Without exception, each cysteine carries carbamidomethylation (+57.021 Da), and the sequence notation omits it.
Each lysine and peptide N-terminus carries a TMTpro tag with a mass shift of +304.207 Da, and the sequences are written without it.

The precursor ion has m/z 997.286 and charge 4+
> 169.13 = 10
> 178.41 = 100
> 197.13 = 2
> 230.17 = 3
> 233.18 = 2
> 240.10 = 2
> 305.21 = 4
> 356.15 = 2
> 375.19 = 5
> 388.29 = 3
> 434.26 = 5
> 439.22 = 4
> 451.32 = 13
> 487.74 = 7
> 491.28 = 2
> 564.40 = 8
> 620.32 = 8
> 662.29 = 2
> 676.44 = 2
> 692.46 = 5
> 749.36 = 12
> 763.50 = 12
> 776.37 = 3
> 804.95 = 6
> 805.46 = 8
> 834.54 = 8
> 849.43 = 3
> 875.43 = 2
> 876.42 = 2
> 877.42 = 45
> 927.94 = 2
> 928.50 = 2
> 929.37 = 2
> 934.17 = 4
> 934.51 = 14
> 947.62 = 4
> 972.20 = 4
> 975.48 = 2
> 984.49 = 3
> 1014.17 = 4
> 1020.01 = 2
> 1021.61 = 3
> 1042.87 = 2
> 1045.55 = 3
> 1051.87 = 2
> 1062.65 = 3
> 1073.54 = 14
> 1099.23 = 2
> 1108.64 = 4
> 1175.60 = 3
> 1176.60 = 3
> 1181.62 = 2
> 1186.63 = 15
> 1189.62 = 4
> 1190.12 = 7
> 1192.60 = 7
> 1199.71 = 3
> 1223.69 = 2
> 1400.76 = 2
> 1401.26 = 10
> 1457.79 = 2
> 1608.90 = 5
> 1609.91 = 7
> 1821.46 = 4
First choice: EGEEQPVLPEETESSKPGPSAHDLAAQLK (prob. 99%)
Modifications: only the fixed ones | Monoisotopic mass: 3985.1102 Da | Protein: E3 ubiquitin-protein ligase UBR5 (UBR5, O95071) | Observed mass: 3985.115 Da | Residues whose order the peaks leave open: P6-V7, P9-K16, P17-A21
Peaks accounted for:
> 169.13 = 10 PV-CO internal
> 178.41 = 100 ?
> 197.13 = 2 PV internal
> 230.17 = 3 ?
> 233.18 = 2 ?
> 240.10 = 2 ?
> 305.21 = 4 cleaved tag
> 356.15 = 2 PEE internal
> 375.19 = 5 ?
> 388.29 = 3 ?
> 434.26 = 5 b1
> 439.22 = 4 ?
> 451.32 = 13 y1
> 487.74 = 7 ?
> 491.28 = 2 b2
> 564.40 = 8 y2
> 620.32 = 8 b3
> 662.29 = 2 ?
> 676.44 = 2 ?
> 692.46 = 5 y3
> 749.36 = 12 b4
> 763.50 = 12 y4
> 776.37 = 3 ?
> 804.95 = 6 y13++
> 805.46 = 8 y13++ M+1
> 834.54 = 8 y5
> 849.43 = 3 a5
> 875.43 = 2 ?
> 876.42 = 2 ?
> 877.42 = 45 b5
> 927.94 = 2 ?
> 928.50 = 2 ?
> 929.37 = 2 ?
> 934.17 = 4 y21+++
> 934.51 = 14 ?
> 947.62 = 4 y6
> 972.20 = 4 ?
> 975.48 = 2 ?
> 984.49 = 3 ?
> 1014.17 = 4 ?
> 1020.01 = 2 ?
> 1021.61 = 3 ?
> 1042.87 = 2 ?
> 1045.55 = 3 a7
> 1051.87 = 2 ?
> 1062.65 = 3 y7
> 1073.54 = 14 b7
> 1099.23 = 2 ?
> 1108.64 = 4 ?
> 1175.60 = 3 ?
> 1176.60 = 3 ?
> 1181.62 = 2 ?
> 1186.63 = 15 b8
> 1189.62 = 4 b16++
> 1190.12 = 7 b16++ M+1
> 1192.60 = 7 ?
> 1199.71 = 3 y8
> 1223.69 = 2 ?
> 1400.76 = 2 y21++
> 1401.26 = 10 ?
> 1457.79 = 2 ?
> 1608.90 = 5 y13
> 1609.91 = 7 y13 M+1
> 1821.46 = 4 ?

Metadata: Species of origin: Homo sapiens. Digestion protease: trypsin. Instrument used: Orbitrap Fusion Lumos. Fragmentation used: HCD.